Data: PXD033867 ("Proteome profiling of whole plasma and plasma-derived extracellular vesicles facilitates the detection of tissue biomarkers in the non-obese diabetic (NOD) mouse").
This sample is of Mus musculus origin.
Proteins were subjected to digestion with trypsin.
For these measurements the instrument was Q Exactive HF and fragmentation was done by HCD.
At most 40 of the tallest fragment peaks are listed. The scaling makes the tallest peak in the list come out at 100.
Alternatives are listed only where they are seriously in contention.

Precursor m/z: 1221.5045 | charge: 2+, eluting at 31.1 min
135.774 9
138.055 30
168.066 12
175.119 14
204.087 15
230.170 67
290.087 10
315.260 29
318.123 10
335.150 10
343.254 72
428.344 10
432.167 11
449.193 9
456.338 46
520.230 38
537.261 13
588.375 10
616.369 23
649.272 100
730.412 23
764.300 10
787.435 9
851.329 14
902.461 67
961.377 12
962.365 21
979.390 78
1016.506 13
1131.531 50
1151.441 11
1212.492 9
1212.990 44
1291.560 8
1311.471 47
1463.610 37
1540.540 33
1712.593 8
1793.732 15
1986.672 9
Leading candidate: (+229.16)-LLC(+57.02)NGDNDC(+57.02)GDQSDEANC(+57.02)R (99%)
Mods: a TMT 6/10/11-plex tag on the N-terminus, carbamidomethylation on C3, carbamidomethylation on C9 and carbamidomethylation on C18
Formula: C89[13C]4H149N30[15N]O40S3
Matched intensity: 92%
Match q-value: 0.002
From protein: Complement component C8 beta chain (C8b, Q8BH35)
Location: 137-155
Ions assigned: 175.119 y1 | 230.170 cleaved tag | 315.260 a1 | 318.123 y2-17 | 335.150 y2 | 343.254 b1 | 428.344 a2 | 432.167 y3-17 | 449.193 y3 | 456.338 b2 | 520.230 y4 | 588.375 a3 | 616.369 b3 | 649.272 y5 | 730.412 b4 | 764.300 y6 | 787.435 b5 | 851.329 y7 | 902.461 b6 | 961.377 y8-18 | 962.365 y8-17 | 979.390 y8 | 1016.506 b7 | 1131.531 b8 | 1151.441 y10 | 1212.492 p-18^2 | 1212.990 p-17^2 | 1291.560 b9 | 1311.471 y11 | 1463.610 b11 | 1540.540 y13 | 1712.593 y15 | 1793.732 b14 | 1986.672 y17